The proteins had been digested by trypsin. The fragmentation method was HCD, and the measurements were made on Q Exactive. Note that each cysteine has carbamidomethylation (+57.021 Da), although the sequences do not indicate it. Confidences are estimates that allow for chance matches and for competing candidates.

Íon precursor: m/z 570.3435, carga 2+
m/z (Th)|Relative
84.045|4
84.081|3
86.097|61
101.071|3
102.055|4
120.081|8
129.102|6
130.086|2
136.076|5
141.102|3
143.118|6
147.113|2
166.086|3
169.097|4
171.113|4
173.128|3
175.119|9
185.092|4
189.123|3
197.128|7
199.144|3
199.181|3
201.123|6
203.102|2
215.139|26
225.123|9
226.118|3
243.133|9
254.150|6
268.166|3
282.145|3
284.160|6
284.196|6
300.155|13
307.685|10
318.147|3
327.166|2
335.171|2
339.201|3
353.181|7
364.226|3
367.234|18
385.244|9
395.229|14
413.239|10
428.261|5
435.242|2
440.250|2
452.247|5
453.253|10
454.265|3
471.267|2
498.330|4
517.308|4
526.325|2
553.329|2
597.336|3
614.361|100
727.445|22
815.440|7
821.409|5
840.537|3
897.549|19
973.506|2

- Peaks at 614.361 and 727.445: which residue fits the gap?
  The gap is 113.084, which matches leucine or isoleucine (L/I), residue mass 113.084.

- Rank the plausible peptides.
  ELGLLPGALTR (prob. 0.99)

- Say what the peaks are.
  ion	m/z
imm(E-H2O)	84.045
imm(L/I)	86.097
a1	102.055
internal-LG-CO	143.118
internal-LG	171.113
y1	175.119
a2	215.139
b2-H2O	225.123
internal-PGA	226.118
b2	243.133
internal-LPG	268.166
b3-H2O	282.145
internal-LGL	284.196
b3	300.155
y6²⁺	307.685
internal-LPGA	339.201
y7²⁺	364.226
a4	385.244
b4-H2O	395.229
b4	413.239
internal-PGALT	440.250
a5	498.330
y5	517.308
b5	526.325
y6-NH3	597.336
y6	614.361
y7	727.445
y9	897.549